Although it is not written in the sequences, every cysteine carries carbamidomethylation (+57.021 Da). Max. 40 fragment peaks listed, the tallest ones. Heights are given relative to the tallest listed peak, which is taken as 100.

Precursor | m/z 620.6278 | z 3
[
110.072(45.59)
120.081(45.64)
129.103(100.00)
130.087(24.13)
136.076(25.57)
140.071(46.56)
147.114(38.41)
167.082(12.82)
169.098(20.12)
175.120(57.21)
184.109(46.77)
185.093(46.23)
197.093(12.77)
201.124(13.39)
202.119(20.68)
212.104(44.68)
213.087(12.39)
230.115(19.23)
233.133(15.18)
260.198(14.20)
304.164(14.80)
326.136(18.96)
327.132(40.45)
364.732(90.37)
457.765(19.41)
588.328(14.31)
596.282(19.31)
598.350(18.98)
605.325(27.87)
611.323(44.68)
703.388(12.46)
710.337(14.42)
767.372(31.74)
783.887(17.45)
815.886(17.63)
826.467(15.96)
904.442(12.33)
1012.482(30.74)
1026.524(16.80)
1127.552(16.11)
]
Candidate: QTPNDLTGEHSCIM(+15.99)LK
Confidence: strong
Backbone bonds with an ion: 6 of 15 | Organism: Homo sapiens
Fragment matches:
mz,ion
110.072,H immonium
129.103,y1-H2O
130.087,y1-NH3
147.114,y1
202.119,a2
212.104,b2-H2O
213.087,b2-NH3
230.115,b2
260.198,y2
327.132,int PND
596.282,y10++
703.388,y6-CH4SO
710.337,y12++
783.887,y14-CH4SO++
815.886,y14++
904.442,y7
1127.552,y10-CH4SO

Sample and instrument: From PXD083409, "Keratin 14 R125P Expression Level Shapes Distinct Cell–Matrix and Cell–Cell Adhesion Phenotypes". Organism: Homo sapiens. Recorded for this sample: material: integrin adhesion complexes from keratinocytes; time: 72 h culture; extract: DTBP-crosslinked integrin adhesion complex isolation, in-gel trypsin digestion. Protein cleavage by trypsin. Tandem mass spectra were obtained on Q Exactive HF.